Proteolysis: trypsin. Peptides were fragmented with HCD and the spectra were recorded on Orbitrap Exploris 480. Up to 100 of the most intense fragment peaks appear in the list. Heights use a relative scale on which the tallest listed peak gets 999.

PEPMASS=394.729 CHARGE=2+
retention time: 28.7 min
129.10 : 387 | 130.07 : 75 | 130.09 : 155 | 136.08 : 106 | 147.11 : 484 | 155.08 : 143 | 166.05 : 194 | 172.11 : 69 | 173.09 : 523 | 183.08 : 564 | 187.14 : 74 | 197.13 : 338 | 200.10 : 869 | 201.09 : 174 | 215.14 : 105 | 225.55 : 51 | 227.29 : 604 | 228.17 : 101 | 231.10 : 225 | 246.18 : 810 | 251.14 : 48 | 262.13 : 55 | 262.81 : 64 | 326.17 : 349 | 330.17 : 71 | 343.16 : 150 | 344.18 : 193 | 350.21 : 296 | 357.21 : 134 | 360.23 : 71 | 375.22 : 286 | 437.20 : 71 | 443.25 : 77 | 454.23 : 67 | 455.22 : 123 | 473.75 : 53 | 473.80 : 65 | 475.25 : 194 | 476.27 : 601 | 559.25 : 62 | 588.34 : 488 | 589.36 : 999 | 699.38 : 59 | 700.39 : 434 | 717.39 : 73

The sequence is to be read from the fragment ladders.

The precursor appears at m/z 394.729 with charge 2+; its neutral mass is 787.443 Da.

y series, reading in from the C-terminus, initial value water plus a proton (19.018):
y1 147.11: +128.09 = K
y2 246.18: +99.07 = V
y3 375.22: +129.04 = E
y4 476.27: +101.05 = T
y5 589.36: +113.09 = L/I
Beyond the last y ion, up to the whole peptide (MH+): 199.09 = a gap that could be A + Q

These singly charged ions give only part of the sequence: [199.09]LTEVK. Leu and Ile weigh the same, so both are written L.

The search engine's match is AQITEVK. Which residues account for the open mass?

The gap of 199.09 is AQ, calculated 199.096.
Total: 787.444 Da calculated, 787.443 Da from the precursor.

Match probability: 0.99
Peak assignments:
129.10: y1-H2O
130.09: y1-NH3
147.11: y1
172.11: a2
183.08: b2-NH3
187.14: internal IT-CO
197.13: internal IT-H2O
200.10: b2
215.14: internal IT
228.17: y2-H2O
231.10: internal TE
246.18: y2
326.17: internal ITE-H2O
330.17: internal TEV
344.18: internal ITE
350.21: y6-H2O^2
357.21: y3-H2O
375.22: y3
443.25: internal ITEV
476.27: y4
589.36: y5
700.39: y6-NH3